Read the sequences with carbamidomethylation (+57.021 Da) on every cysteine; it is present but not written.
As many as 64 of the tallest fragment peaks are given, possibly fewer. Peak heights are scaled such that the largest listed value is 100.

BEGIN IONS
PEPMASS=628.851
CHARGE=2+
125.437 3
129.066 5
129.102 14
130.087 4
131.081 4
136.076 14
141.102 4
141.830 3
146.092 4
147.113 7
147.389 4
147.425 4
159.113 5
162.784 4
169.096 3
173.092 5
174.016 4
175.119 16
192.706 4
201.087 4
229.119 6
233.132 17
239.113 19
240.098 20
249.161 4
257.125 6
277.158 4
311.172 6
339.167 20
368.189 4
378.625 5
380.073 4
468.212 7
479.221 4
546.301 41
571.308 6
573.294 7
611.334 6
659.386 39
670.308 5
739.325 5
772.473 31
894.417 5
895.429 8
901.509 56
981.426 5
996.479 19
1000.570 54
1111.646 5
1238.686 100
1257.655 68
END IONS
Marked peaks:
y1	175.119
internal-VE	229.119
b2-18	239.113
b2-17	240.098
b2	257.125
b3-17	339.167
b4-17	468.212
y5	546.301
y6	659.386
y7	772.473
y8	901.509
y9	1000.570
Peptide call: QQVELLSQGVR (secure, 99%)
PTMs: none
Chemical formula: C53H93N17O18
Cleavages seen: 6 of 10

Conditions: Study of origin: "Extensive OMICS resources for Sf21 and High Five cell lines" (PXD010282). The study covers Spodoptera frugiperda and Trichoplusia ni. Experimental condition: strain: High Five; material: cells; extract: tryptic peptides, high pH reversed-phase prefractionated; method: MaxQuant Andromeda peak list, HCD FTMS. Peptides were generated by digestion with trypsin. The peak lists were processed by MaxQuant, which moves fragments of known charge to their 1+ m/z.